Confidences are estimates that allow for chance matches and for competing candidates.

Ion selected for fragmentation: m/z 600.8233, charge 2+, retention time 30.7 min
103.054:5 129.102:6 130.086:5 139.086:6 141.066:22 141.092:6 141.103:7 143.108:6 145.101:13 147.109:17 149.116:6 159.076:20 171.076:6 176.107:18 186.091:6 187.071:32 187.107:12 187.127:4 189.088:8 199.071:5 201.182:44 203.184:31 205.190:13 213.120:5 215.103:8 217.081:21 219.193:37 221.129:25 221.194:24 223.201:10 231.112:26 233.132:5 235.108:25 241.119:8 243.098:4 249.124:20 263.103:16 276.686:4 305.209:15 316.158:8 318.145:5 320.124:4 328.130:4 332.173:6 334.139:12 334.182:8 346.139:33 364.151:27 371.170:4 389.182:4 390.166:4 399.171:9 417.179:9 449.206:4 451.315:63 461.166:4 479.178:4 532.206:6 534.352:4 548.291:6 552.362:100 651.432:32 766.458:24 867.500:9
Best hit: ADFTDVTK(itraq8) [99%]
Formula: C46[13C]7H85N12[15N]O18
Monoisotopic mass: 1199.6341 Da
Precursor error: -1.7 ppm
Measured neutral mass: 1199.632 Da
Assigned peaks:
  451.315 y1
  552.362 y2
  651.432 y3
  766.458 y4
  867.500 y5
  187.071 b2
  334.139 b3
  534.352 y2-H2O
  417.179 b4-H2O
  532.206 b5-H2O
  159.076 a2
  346.139 int(DFT-H2O)
  364.151 int(DFT)
  479.178 int(DFTD)
  305.209 cleaved tag

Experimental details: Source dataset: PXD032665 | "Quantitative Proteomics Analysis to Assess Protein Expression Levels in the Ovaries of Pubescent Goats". Taxonomy: Capra hircus. The protease here was trypsin. The mass spectrometer was Q Exactive HF.